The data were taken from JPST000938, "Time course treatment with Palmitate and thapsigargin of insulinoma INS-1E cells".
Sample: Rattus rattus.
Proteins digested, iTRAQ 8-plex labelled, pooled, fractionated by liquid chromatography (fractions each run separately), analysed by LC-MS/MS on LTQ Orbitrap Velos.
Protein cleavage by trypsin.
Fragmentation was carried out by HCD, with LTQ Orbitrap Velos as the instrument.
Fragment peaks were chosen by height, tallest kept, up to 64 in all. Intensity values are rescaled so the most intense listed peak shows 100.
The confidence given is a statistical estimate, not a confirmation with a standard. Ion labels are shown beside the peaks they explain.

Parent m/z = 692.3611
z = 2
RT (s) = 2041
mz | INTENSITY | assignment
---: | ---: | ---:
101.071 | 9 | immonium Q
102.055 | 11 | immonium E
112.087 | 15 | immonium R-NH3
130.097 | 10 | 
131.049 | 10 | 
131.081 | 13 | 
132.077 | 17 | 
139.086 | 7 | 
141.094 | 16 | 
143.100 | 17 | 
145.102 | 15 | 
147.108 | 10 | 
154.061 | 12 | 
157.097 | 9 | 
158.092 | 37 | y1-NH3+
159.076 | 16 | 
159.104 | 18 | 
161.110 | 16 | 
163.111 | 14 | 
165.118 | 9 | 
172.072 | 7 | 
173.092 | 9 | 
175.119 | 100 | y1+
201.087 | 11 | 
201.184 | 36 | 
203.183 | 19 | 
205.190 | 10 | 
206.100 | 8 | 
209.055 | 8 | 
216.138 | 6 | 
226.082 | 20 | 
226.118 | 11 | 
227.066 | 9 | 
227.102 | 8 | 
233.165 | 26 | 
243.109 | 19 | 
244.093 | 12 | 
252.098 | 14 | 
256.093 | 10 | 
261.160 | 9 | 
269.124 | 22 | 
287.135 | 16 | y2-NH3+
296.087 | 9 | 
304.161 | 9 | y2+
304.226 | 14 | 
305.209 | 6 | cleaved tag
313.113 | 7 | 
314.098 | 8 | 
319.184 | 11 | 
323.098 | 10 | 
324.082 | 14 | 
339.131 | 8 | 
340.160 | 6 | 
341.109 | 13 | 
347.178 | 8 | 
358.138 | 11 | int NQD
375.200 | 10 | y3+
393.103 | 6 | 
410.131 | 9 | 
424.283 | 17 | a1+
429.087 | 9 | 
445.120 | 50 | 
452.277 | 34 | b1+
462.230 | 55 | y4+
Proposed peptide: (itraq8)-FINQDSAER (confidence 99%)
Elemental formula: C52[13C]7H94N17[15N]O20; Calculated mass: 1382.7097 Da; Matched intensity: 33%; Bond coverage: 5 of 8; Order not fixed by the main ion series: I2-D5